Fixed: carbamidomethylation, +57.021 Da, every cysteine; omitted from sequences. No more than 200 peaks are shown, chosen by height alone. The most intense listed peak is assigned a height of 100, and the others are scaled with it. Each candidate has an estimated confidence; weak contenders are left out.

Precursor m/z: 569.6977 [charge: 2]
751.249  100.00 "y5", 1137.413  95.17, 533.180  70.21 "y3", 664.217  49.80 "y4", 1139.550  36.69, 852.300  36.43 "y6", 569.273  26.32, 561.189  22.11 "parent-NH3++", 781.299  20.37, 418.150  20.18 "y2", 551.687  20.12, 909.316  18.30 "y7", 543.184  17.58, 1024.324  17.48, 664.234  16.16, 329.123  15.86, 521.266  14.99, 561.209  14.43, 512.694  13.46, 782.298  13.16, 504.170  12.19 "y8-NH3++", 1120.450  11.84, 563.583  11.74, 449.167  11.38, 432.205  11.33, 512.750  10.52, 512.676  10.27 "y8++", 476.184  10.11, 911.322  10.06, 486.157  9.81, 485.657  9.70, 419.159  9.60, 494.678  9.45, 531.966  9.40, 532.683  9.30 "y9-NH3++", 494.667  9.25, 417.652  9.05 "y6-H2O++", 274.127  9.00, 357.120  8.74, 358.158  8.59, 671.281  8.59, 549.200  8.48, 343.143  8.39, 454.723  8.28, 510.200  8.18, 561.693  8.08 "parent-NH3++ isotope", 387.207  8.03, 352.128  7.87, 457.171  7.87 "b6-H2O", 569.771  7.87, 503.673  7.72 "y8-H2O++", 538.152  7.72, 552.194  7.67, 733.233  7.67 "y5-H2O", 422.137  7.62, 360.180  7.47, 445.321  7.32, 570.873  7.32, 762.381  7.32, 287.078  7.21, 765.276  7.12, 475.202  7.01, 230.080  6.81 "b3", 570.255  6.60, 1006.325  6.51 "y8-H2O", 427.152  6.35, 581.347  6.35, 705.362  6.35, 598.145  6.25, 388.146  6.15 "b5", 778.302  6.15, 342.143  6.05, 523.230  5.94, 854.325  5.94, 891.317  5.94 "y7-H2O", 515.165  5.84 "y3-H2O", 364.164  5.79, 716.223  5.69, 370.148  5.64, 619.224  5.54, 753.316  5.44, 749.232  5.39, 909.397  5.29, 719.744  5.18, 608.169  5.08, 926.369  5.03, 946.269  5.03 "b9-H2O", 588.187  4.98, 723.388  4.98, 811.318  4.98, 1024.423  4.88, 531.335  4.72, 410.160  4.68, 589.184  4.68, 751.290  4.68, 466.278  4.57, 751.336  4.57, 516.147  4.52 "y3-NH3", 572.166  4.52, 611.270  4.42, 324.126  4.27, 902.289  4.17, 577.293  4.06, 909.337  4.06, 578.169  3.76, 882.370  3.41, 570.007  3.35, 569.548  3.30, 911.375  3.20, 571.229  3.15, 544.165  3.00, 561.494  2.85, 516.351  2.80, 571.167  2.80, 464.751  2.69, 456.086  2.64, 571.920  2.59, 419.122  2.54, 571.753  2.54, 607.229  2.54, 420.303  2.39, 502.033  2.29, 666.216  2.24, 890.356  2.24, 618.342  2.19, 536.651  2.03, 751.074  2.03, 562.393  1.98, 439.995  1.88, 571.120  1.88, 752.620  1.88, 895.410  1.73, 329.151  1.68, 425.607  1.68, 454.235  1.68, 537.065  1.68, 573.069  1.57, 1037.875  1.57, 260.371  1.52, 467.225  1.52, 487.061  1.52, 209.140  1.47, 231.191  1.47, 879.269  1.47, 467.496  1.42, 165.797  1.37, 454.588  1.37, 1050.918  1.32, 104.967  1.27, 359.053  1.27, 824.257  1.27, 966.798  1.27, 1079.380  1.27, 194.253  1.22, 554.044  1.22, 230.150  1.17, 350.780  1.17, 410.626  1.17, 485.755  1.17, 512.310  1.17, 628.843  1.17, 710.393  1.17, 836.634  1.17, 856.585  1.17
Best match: GGDGTSMDY[+79.9663]R (confidence 99%)
Molecular formula: C41H64N13O21PS
Calculated monoisotopic mass: 1137.3798 Da
Mass error: +0.9 ppm
Bonds covered: 7 of 9
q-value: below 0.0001

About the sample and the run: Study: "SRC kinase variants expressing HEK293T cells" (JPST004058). The sample is from Homo sapiens. Enzyme used for proteolysis: trypsin.